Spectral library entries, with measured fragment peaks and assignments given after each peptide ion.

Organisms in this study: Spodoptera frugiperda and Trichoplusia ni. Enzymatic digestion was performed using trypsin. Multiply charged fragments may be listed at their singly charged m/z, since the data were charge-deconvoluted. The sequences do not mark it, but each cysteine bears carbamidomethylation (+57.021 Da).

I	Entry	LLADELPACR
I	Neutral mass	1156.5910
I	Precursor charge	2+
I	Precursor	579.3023
mz Intensity Ion
110.0716 271
120.0810 220
129.1024 222
130.0865 112
136.0758 456
147.0764 156
147.1129 188
157.1337 77
158.0923 80 y1-17
173.1287 90
175.1191 486 y1
187.0715 126 internal AD
187.1442 134
199.1806 1000 a2
201.1235 86
207.1129 124
215.1391 172 internal EL-28
219.1129 88
227.1755 420 b2
243.1337 100 internal EL
245.0766 100 internal DE
257.1612 78
260.1599 73
301.1864 104
302.1506 141
305.1504 112
316.1139 127 internal ADE
318.1218 71 y2-17
320.1597 121
358.1610 90 internal DEL
429.1989 84 internal LADE
486.2128 237 y4-17
503.2396 782 y4
561.3085 67
616.3235 344 y5
730.4023 85
745.3661 396 y6
860.3926 325 y7
931.4289 928 y8
1044.5150 101 y9
//
Match confidence: high, 99%

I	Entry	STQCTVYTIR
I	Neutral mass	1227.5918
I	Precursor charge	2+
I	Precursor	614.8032
mz Intensity Ion
110.0716 464
116.0709 305
120.0810 244
129.0660 235
129.1024 302
130.0865 126
136.0759 270 immonium Y
143.0816 283
147.1129 226
159.0765 120
161.0921 259 a2
171.0765 446 b2-18
174.0664 639
175.1191 761 y1
189.0870 188 b2
212.1028 143
215.1390 129 internal TI
243.1325 150
258.1562 232
259.0827 177
275.1715 153
288.2028 133 y2
299.1347 210 b3-18
330.1193 163
389.2510 315 y3
461.2504 139
515.2943 707
552.3147 675 y4
651.3833 370 y5
685.3983 153
742.4208 566
752.4298 714 y6
756.4030 119
766.4603 184
887.4589 162
912.4605 1000 y7
925.4772 252
1022.5100 453 y8-18
1023.4941 222 y8-17
1040.5197 324 y8
//
Match confidence: high, 99%

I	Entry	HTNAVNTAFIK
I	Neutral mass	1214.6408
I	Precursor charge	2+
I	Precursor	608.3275
mz Intensity Ion
110.0717 1000 immonium H
120.0811 378 immonium F
129.1024 297 y1-18
130.0865 239 y1-17
136.0758 100
147.1129 394 y1
166.0976 88
175.1192 97
195.0880 100
211.1200 62 a2
216.0981 64 internal TN
233.1646 42
239.1140 226 b2
249.1595 44
251.1504 51
257.1404 55
260.1970 191 y2
277.1544 121
287.1353 65 internal TNA
291.1203 46
331.2339 50
348.1921 129
407.2664 84 y3
424.1934 60 b4
478.3043 40 y4
523.2619 69 b5
585.2433 112
637.3049 80 b6
693.3948 50 y6
698.3284 65
720.3412 222 b7-18
738.3522 134 b7
791.3800 160 b8-18
809.3898 116 b8
938.4451 128 b9-18
956.4587 91 b9
977.5417 78 y9
1078.5898 85 y10
1197.6399 86
1214.6866 63
//
Match confidence: high, 99%

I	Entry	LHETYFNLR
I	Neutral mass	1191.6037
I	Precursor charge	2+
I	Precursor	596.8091
mz Intensity Ion
110.0716 1000 immonium H
115.0869 52
120.0810 102 immonium F
129.1024 112
130.0864 93
136.0757 185 immonium Y
147.1127 135
158.0922 51 y1-17
166.0611 353
175.1189 264 y1
178.1338 148
183.1492 92
185.0918 48
199.1804 102
211.1438 40
212.1028 40
223.1552 232 a2
225.0985 65
234.1236 298
239.1138 102 internal HE-28
249.0983 70 internal HE-18
251.1502 723 b2
267.1086 220 internal HE
357.2491 104
380.1927 138 b3
385.2194 49 y3-17
512.2709 46
549.3158 71 y4
602.2890 152
671.3326 52
673.3156 41
712.3773 121 y5
795.4108 48 y6-18
813.4249 488 y6
924.4537 132 y7-18
942.4669 789 y7
1043.5060 73
1061.5200 69 y8-18
1079.5270 194 y8
1157.5713 43
//
Match confidence: high, 99%

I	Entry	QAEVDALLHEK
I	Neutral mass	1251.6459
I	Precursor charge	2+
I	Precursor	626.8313
mz Intensity Ion
110.0715 1000 immonium H
120.0810 207
128.0707 333
129.1024 410 y1-18
136.0757 365
147.1128 299 y1
154.0975 299
155.0816 529
159.1128 356
172.1080 424 a2
175.1191 279
182.0925 404 b2-18
183.0765 423 b2-17
183.1124 249
186.1236 401
187.1077 213
200.1027 303 b2
201.1234 191
214.1184 249
227.1017 195
251.1503 233 internal LH
258.1446 313 y2-18
267.1088 457 internal HE
276.1554 263 y2
311.1360 225 b3-18
312.1176 407 b3-17
329.1451 228 b3
413.2139 958 y3
526.2994 392 y4
596.2599 260
639.3836 215 y5
709.3510 216 b7-18
710.4298 394
822.4356 280 b8-18
825.4454 744 y7
897.4506 199
924.5142 275 y8
1038.6486 277
1053.5565 293 y9
1234.6425 451
//
Match confidence: high, 99%

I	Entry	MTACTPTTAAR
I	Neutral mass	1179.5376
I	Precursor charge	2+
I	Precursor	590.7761
mz Intensity Ion
110.0715 124
112.0757 61
129.1023 375
130.0864 68
133.0429 136 immonium C(cam)
136.0757 56
145.0970 78 internal TA-28
147.1126 97
160.0789 498
171.0763 81
173.0920 100 internal TA
175.1189 248 y1
185.1647 127
205.1003 282 a2
215.0846 423 b2-18
217.0636 54
232.0749 74 internal AC
233.0952 219 b2
240.1341 77
241.0812 55
242.1137 115
262.0848 166 internal CT
286.1214 313 b3-18
304.1311 54 b3
361.1531 70
503.2567 78
519.2888 61 y5
599.3164 67 y6-17
616.3407 1000 y6
632.2991 65
656.3365 61
673.3624 108
686.3843 86
699.3771 125 y7-18
717.3878 371 y7
768.3992 137
818.3986 191
877.4174 363 y8
948.4545 440 y9
1049.5031 113 y10
//
Match confidence: high, 99%